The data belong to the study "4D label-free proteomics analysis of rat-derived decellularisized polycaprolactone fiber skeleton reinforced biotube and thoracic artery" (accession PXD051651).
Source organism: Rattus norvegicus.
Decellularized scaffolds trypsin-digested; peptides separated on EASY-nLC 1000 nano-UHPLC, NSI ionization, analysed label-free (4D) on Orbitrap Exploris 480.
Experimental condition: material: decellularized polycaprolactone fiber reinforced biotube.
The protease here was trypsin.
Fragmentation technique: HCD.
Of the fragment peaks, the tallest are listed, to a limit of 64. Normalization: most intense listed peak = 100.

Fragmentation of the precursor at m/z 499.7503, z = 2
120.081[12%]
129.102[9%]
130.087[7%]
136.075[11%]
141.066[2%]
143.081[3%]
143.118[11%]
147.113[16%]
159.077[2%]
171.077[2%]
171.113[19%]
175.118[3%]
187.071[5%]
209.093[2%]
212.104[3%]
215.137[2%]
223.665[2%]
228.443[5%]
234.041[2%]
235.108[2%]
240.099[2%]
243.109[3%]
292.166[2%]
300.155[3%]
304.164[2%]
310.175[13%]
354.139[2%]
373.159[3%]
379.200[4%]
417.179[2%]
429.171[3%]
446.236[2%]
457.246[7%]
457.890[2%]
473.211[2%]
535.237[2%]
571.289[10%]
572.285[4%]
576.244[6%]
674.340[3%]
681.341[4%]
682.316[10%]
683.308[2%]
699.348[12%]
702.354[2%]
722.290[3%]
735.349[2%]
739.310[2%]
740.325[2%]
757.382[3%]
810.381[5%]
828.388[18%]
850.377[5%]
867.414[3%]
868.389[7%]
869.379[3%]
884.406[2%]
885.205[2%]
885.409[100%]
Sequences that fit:
* LGEQNFYK | high, 99%
Modified residues: none | Error: -0.8 ppm | Organism: Rattus norvegicus
Peak labels: 120.081 = immonium F, 129.102 = y1-H2O, 130.087 = y1-NH3, 136.075 = immonium Y, 143.118 = a2, 147.113 = y1, 159.077 = int. GE-CO, 171.113 = b2, 187.071 = int. GE, 243.109 = int. QN, 292.166 = y2-H2O, 300.155 = b3, 310.175 = y2, 429.171 = int. GEQN, 457.246 = y3, 571.289 = y4, 682.316 = y5-NH3, 699.348 = y5, 810.381 = y6-H2O, 828.388 = y6, 868.389 = y7-NH3, 885.409 = y7